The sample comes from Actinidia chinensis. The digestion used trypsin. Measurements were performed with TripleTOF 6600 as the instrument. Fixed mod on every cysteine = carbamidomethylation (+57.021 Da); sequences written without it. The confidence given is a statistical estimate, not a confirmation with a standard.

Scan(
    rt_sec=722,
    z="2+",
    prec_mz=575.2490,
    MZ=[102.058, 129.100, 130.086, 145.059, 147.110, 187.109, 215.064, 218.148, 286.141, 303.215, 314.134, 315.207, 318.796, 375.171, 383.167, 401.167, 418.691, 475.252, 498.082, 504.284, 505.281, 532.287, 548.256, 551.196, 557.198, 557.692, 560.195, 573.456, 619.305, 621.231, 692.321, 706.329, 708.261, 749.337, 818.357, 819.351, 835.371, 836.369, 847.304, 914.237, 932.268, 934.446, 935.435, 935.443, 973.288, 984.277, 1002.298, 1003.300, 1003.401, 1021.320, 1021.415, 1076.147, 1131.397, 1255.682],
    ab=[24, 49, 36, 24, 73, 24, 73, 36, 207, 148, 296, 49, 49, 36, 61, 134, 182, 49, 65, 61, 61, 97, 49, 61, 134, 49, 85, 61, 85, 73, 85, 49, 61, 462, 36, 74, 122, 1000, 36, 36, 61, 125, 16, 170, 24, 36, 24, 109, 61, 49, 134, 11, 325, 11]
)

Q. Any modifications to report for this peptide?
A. Yes. Modification entry: acetylation on the N-terminus.

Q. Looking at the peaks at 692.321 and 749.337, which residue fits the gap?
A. The spacing comes out at 57.016. That corresponds to glycine (G), residue mass 57.021.

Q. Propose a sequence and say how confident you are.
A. [+42.0106]-GDVSGCGGDRK (near certain)

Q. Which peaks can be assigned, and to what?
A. 130.086: y(1)-NH3, 145.059: internal-SG, 147.110: y(1), 187.109: internal-VS, 215.064: b(2), 286.141: a(3), 303.215: y(2), 314.134: b(3), 375.171: y(7)^2, 401.167: b(4), 418.691: y(8)^2, 532.287: y(5), 692.321: y(6), 749.337: y(7), 818.357: y(8)-H2O, 819.351: y(8)-NH3, 836.369: y(8), 847.304: b(9), 935.435: y(9), 1003.401: b(10)

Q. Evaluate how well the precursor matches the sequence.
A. By calculation the m/z is 575.2513, which means an error of -4.0 ppm.

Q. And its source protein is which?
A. methionine--tRNA ligase (CEY00_Acc06638, A0A2R6R235), residues 2 to 12.